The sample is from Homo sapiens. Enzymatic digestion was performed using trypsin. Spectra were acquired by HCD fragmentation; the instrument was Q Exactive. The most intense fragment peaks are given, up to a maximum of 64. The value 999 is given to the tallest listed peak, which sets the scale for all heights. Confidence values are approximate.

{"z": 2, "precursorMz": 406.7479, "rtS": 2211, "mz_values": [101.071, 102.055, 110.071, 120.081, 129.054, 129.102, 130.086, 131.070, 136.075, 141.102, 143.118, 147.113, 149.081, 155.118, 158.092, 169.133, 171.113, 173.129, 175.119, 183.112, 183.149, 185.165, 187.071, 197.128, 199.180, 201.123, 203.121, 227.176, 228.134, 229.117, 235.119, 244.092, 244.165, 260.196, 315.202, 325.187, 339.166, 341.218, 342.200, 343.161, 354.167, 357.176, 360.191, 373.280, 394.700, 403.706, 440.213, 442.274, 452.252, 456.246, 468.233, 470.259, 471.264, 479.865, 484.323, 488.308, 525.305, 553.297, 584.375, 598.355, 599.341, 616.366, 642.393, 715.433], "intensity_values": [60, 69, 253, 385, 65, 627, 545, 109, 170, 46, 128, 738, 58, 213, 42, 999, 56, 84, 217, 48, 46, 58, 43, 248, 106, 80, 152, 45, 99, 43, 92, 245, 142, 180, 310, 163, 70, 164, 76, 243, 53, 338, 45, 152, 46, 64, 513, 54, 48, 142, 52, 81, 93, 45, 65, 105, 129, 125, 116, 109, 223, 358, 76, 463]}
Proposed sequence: PVQDLIK - probable, 90%
Modified residues: none
Elemental formula: C37H65N9O11
Monoisotopic mass: 811.4804 Da
Matched intensity: 66%
Cleavages seen: 6 of 6
Measured neutral mass: 811.481 Da
Order taken from the database: none
Interpreted peaks:
101.07  imm Q
129.10  y1-H2O
130.09  y1-NH3
147.11  y1
169.13  a2
197.13  b2
199.18  LI-CO internal
201.12  DL-CO internal
227.18  LI internal
228.13  VQ internal
229.12  DL internal
244.09  QD internal
260.20  y2
325.19  b3
342.20  DLI internal
343.16  VQD internal
357.18  QDL internal
373.28  y3
440.21  b4
456.25  VQDL internal
470.26  QDLI internal
488.31  y4
525.31  a5
553.30  b5
598.36  y5-H2O
599.34  y5-NH3
616.37  y5
715.43  y6